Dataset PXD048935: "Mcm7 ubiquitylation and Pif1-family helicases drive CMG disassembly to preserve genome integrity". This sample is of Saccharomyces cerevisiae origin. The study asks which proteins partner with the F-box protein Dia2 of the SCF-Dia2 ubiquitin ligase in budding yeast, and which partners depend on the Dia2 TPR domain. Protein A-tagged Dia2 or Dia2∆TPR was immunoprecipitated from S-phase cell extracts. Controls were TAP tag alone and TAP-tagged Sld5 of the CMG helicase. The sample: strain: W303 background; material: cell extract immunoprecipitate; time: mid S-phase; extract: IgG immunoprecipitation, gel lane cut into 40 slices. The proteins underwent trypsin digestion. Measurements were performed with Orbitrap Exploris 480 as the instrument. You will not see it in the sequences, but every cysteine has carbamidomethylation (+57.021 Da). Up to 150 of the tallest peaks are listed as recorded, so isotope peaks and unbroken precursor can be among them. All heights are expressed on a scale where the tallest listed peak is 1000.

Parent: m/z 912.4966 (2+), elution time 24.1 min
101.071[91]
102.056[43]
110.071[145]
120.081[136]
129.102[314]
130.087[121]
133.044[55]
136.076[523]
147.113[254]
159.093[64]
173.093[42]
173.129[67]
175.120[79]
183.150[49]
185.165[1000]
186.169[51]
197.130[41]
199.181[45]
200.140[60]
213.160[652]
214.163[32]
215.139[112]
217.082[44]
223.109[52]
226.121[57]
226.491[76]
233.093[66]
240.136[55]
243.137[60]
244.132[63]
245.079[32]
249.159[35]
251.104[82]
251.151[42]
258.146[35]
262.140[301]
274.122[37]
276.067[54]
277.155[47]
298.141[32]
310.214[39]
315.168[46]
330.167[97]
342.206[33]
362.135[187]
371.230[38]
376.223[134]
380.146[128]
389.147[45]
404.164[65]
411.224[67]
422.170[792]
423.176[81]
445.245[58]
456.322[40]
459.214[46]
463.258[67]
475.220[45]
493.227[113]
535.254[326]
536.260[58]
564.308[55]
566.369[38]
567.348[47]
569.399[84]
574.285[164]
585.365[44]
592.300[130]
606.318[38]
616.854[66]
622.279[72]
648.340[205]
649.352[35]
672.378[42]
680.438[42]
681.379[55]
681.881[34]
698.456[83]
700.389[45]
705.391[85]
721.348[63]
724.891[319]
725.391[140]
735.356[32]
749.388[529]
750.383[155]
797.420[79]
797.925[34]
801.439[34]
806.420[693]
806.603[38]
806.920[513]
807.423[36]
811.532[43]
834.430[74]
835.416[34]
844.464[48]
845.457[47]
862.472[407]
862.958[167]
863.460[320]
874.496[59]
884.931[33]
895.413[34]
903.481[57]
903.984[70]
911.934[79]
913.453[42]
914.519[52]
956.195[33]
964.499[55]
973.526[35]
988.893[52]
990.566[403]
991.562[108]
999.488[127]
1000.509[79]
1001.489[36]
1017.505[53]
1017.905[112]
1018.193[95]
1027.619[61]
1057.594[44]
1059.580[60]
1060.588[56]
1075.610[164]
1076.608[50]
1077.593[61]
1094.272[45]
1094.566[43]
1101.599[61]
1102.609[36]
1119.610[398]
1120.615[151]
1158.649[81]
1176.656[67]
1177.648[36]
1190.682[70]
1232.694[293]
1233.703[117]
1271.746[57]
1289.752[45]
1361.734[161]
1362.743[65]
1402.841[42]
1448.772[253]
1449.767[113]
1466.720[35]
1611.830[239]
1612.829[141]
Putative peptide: VIYSELEKITLICDK (very strong, 99%)
PTMs: only the fixed ones | Chemical formula: C82H138N18O26S | Mass error: +2.0 ppm | Matched intensity: 79% | Source protein: Protein DIA2 (DIA2, Q08496) | Precursor neutral mass: 1822.979 Da | Order taken from the database: none
Fragment ions: 102.056: imm E, 129.102: y1-H2O, 130.087: y1-NH3, 133.044: imm C(cam), 136.076: imm Y, 147.113: y1, 185.165: a2, 186.169: a2 13C, 197.130: int. IT-H2O, 213.160: b2, 214.163: b2 13C, 215.139: int. IT, 217.082: int. SE, 223.109: int. YS-CO, 233.093: int. YS-H2O, 240.136: int. EK-H2O, 243.137: int. EL, 244.132: y2-H2O, 249.159: int. IY-CO, 251.104: int. YS, 258.146: int. EK, 262.140: y2, 274.122: int. IC, 276.067: int. CD, 277.155: int. IY, 330.167: int. SEL, 362.135: int. YSE-H2O, 371.230: int. LEK, 376.223: b3, 380.146: int. YSE, 389.147: int. ICD, 404.164: y3-H2O, 422.170: y3, 423.176: y3 13C, 445.245: b4-H2O, 456.322: int. KITL, 463.258: b4, 493.227: int. IYSE, 535.254: y4, 536.260: y4 13C, 564.308: a5, 574.285: b5-H2O, 592.300: b5, 616.854: y10++, 648.340: y5, 681.379: y11++, 681.881: y11++ 13C, 705.391: b6, 724.891: y12++, 725.391: y12++ 13C, 749.388: y6, 797.420: y13-H2O++, 797.925: y13-H2O++ 13C, 806.420: y13++, 806.920: y13++ 13C, 807.423: y13++ 13C2, 834.430: b7, 844.464: y7-H2O, 845.457: y7-NH3, 862.472: y7, 862.958: y14++, 863.460: y14++ 13C, 903.481: precursor-H2O++, 903.984: precursor-NH3++, 973.526: y8-NH3, 990.566: y8, 991.562: y8 13C, 1057.594: b9-H2O, 1075.610: b9, 1076.608: b9 13C, 1101.599: y9-H2O, 1102.609: y9-H2O 13C, 1119.610: y9, 1120.615: y9 13C, 1158.649: b10-H2O, 1176.656: b10, 1232.694: y10, 1233.703: y10 13C, 1289.752: b11, 1361.734: y11, 1362.743: y11 13C, 1402.841: b12, 1448.772: y12, 1449.767: y12 13C, 1611.830: y13, 1612.829: y13 13C